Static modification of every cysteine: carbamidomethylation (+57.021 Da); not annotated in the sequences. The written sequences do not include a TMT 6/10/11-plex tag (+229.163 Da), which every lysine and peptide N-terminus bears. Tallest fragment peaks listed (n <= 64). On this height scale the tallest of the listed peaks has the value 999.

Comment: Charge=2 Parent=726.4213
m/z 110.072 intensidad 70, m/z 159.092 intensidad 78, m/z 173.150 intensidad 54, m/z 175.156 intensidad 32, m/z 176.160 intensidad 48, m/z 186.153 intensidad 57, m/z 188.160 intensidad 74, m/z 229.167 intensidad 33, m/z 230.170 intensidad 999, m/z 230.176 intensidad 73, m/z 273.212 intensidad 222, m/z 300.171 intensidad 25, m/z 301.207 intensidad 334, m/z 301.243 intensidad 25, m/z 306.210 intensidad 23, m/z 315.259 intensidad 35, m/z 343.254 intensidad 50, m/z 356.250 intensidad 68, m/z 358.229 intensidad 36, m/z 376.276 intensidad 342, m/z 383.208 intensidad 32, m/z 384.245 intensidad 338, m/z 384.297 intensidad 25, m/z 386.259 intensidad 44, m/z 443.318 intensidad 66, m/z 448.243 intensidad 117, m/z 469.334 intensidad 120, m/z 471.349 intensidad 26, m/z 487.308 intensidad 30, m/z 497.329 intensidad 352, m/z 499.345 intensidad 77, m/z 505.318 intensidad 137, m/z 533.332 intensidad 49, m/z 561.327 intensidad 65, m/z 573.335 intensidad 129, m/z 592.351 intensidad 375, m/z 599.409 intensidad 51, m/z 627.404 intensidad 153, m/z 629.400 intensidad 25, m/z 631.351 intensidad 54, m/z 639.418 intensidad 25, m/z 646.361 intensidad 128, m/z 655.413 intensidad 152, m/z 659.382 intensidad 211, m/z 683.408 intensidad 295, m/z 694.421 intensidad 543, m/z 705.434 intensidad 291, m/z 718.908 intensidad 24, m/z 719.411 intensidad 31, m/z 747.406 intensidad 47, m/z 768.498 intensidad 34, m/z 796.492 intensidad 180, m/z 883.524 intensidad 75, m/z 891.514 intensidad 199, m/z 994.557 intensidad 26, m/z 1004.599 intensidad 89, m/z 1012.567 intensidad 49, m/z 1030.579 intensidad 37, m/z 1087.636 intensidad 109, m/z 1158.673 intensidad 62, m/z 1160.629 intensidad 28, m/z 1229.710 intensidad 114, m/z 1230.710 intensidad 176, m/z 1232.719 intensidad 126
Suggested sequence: AM(ox)LWLSEK
Assignment confidence: almost certain
PTMs: oxidation on M2
Molecular formula: C61[13C]8H112N12[15N]2O17S
Calculated monoisotopic mass: 1450.8260 Da
Precursor mass error: +1.4 ppm
Intensity explained: 67%
Bond coverage: 7 of 7
Taxon: Homo sapiens
Order not shown by the fragments: none
Annotation:
mz,ion
376.276,y1
505.318,y2
592.351,y3
705.434,y4
891.514,y5
1004.599,y6
301.207,b1
448.243,b2
561.327,b3
747.406,b4
487.308,y2-H2O
1087.636,y7-CH4SO
384.245,b2-CH4SO
497.329,b3-CH4SO
683.408,b4-CH4SO
796.492,b5-CH4SO
883.524,b6-CH4SO
1012.567,b7-CH4SO
273.212,a1
533.332,a3
719.411,a4
694.421,parent-CH4SO^2
159.092,immonium W
230.170,cleaved tag

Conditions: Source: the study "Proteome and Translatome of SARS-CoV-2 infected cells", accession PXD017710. Sample species: Homo sapiens. Methanol/chloroform precipitation, urea lysis, LysC/trypsin digestion, C18 SepPak desalting, TMT labelling, pooling, high-pH reversed-phase fractionation (8 fractions); Q Exactive HF. Conditions of this sample: run type: fraction series; material: cells; fraction: 7. Proteolysis: trypsin. Tandem mass spectra were obtained on Q Exactive HF by means of HCD fragmentation.